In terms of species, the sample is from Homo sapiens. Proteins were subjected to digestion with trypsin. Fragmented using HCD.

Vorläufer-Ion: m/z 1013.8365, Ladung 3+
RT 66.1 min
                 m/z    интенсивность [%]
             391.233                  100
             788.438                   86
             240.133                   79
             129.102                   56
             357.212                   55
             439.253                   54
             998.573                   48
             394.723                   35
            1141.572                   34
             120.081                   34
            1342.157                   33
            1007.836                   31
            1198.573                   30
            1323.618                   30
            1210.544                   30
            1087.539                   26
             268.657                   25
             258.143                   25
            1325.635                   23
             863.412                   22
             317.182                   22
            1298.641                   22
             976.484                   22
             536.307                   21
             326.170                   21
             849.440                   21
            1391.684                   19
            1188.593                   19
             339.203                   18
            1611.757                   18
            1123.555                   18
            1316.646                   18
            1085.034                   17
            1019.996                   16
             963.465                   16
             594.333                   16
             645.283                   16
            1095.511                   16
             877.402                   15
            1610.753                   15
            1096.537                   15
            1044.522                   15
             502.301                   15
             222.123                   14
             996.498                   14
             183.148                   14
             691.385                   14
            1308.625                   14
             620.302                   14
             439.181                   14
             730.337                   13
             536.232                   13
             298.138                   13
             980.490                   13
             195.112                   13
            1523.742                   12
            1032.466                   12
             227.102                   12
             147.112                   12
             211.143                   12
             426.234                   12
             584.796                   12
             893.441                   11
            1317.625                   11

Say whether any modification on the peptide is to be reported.
No, none.

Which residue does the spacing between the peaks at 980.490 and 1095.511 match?
The separation is 115.021, consistent with aspartate (D) at residue mass 115.027.

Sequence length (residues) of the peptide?
Length: 27 residues.

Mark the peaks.
147.112 y1 +K; 391.233 y3 +PF; 620.302 y5 +ND; 849.440 y7 +TK; 980.490 y8 +M; 1095.511 y9 +D; 1210.544 y10 +D; 1323.618 y11 +L; 1523.742 y13 +SL; 1610.753 y14 +S; 963.465 y17^2+ +DSL; 1019.996 y18^2+ +I; 1198.573 y21^2+ +DLE; 1298.641 y23^2+ +SI; 1342.157 y24^2+ +S; 1391.684 y25^2+ +V; 258.143 b2 +EK; 357.212 b3 +V; 1316.646 b12; 129.102 y1-18; 240.133 b2-18; 339.203 b3-18; 426.234 b4-18; 1087.539 b20-17^2+; 1007.836 parent-18^3+; 120.081 imm F; 1611.757 y14 isotope

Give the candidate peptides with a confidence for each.
EKVSSIDLEIDSLSSLLDDMTKNDPFK
Probability: 99%

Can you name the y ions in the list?
y1, y3, y5, y7, y8, y9, y10, y11, y13, y14, y17, y18, y21, y23, y24 and y25.

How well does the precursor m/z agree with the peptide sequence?
Theoretical m/z = 1013.8408, thus error = -4.2 ppm.